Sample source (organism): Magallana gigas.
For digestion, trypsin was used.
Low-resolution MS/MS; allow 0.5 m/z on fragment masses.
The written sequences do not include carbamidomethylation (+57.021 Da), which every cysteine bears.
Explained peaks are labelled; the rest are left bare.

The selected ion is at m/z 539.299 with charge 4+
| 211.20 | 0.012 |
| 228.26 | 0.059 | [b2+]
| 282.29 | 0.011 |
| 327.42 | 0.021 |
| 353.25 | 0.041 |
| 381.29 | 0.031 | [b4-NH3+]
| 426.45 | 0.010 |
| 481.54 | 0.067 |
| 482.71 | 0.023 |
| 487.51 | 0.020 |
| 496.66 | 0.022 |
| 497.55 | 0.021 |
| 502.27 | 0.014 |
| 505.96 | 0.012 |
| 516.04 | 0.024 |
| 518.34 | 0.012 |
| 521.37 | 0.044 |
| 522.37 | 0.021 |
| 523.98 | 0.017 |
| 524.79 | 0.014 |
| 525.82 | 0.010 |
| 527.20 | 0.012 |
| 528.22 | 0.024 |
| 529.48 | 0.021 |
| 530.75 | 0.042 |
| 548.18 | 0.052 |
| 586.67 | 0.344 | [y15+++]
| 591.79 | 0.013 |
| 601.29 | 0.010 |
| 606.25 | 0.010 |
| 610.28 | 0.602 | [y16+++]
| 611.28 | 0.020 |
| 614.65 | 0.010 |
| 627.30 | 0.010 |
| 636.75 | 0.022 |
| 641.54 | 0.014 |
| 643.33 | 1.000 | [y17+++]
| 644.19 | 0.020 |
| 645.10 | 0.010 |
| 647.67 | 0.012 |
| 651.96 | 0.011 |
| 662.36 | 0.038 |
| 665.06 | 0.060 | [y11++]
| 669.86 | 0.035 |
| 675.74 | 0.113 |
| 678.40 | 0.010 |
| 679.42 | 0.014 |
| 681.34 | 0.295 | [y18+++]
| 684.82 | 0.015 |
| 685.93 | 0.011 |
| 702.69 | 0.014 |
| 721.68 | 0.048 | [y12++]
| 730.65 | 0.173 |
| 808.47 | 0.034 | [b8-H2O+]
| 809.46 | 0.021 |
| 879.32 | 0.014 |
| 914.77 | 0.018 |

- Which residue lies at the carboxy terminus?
  Lysine (K).

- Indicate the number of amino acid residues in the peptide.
  It contains 19 residues.

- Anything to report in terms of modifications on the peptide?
  No, none to report.

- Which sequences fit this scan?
  LNVADAEIKELQALIDRDK (confidence 99%)

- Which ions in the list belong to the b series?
  b2.